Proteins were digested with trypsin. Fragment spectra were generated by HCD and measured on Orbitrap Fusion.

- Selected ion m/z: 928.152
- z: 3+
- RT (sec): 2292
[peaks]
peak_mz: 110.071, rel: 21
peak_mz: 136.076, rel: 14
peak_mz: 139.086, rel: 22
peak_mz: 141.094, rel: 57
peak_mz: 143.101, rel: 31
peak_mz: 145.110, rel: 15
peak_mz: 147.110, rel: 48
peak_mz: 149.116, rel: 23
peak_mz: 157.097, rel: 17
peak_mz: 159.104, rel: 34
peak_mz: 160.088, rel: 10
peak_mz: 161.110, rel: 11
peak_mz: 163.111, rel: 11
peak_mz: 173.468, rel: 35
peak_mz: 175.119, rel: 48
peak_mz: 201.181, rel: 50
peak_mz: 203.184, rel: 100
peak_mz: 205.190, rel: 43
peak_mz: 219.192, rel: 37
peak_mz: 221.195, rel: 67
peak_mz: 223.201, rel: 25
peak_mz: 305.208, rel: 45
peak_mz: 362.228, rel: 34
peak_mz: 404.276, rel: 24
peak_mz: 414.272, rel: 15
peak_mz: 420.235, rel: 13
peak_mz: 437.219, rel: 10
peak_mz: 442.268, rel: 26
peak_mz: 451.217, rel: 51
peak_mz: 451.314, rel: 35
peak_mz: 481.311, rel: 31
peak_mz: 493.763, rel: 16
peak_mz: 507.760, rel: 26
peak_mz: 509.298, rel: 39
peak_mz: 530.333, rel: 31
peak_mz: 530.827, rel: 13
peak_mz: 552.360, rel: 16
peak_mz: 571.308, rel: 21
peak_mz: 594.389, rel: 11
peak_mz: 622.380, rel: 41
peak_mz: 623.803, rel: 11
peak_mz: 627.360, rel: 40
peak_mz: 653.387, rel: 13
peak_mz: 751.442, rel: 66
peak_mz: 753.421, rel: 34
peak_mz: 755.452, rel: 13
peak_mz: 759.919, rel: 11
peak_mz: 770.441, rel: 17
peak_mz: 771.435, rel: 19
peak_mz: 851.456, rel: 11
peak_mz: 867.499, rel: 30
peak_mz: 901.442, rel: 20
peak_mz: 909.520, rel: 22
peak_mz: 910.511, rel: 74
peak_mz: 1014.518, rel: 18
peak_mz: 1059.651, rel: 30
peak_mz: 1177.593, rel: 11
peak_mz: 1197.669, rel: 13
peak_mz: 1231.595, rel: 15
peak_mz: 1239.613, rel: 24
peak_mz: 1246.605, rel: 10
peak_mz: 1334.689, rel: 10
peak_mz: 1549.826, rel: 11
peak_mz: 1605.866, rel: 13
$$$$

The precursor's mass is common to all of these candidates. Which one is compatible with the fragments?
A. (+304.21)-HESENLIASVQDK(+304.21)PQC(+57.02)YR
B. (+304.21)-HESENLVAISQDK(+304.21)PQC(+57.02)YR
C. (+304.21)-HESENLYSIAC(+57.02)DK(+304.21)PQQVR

The answer is C, (+304.21)-HESENLYSIAC(+57.02)DK(+304.21)PQQVR. Number of matched b and y ions: 7 for A, 7 for B and 14 for C.

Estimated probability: 99%
Fragment annotation: [(110.071, "imm(H)"), (136.076, "imm(Y)"), (175.119, "y1"), (414.272, "a1"), (442.268, "b1"), (451.217, "b5²⁺"), (507.760, "b6²⁺"), (530.333, "y6²⁺"), (571.308, "b2"), (623.803, "b8-H2O²⁺"), (627.360, "y5"), (759.919, "y10²⁺"), (901.442, "b5"), (1014.518, "b6"), (1059.651, "y6"), (1177.593, "b7"), (1246.605, "b8-H2O"), (1334.689, "y8"), (1605.866, "y11")]